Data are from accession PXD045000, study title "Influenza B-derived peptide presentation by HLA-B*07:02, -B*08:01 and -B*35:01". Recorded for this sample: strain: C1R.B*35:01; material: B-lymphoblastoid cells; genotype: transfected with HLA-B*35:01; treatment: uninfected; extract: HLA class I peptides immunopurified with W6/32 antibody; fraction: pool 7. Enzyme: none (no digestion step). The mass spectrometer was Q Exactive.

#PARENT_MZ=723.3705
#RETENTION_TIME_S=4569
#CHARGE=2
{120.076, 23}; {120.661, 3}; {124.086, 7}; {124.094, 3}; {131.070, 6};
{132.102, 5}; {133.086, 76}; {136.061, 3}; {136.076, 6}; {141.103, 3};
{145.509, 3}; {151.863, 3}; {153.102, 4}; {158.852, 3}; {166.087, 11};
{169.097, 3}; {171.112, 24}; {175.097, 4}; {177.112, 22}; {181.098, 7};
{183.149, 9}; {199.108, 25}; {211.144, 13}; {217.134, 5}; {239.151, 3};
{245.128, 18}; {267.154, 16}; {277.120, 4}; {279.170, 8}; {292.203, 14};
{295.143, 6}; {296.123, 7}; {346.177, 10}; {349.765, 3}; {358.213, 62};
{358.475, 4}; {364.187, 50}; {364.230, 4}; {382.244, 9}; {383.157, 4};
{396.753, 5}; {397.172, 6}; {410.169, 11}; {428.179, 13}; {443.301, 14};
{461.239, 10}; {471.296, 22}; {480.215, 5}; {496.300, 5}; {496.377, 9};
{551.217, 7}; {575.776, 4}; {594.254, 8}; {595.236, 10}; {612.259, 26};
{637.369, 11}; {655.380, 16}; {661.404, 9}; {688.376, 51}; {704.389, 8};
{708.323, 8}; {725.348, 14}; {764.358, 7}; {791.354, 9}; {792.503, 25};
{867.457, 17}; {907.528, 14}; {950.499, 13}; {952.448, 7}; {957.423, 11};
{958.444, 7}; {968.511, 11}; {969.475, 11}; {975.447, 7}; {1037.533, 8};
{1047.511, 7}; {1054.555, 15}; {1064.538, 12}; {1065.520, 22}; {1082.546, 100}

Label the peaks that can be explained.
m/z 166.087: y1
m/z 364.187: y3
m/z 791.354: y7
m/z 975.447: y9
m/z 211.144: b2
m/z 358.213: b3
m/z 471.296: b4
m/z 655.380: b6
m/z 867.457: b8
m/z 968.511: b9
m/z 1082.546: b10
m/z 346.177: y3-H2O
m/z 957.423: y9-H2O
m/z 637.369: b6-H2O
m/z 950.499: b9-H2O
m/z 1064.538: b10-H2O
m/z 1065.520: b10-NH3
m/z 183.149: a2
m/z 443.301: a4
m/z 1054.555: a10
m/z 397.172: PSPD internal
m/z 428.179: PDTN internal
m/z 612.259: PSPDTN internal

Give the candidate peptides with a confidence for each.
LPFLPSPDTNPTF (prob. 0.99)

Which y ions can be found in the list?
y1, y3, y7 and y9.

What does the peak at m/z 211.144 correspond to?
That's b2 at m/z 211.144, in other words the first 2 residues (LP), charge 1+.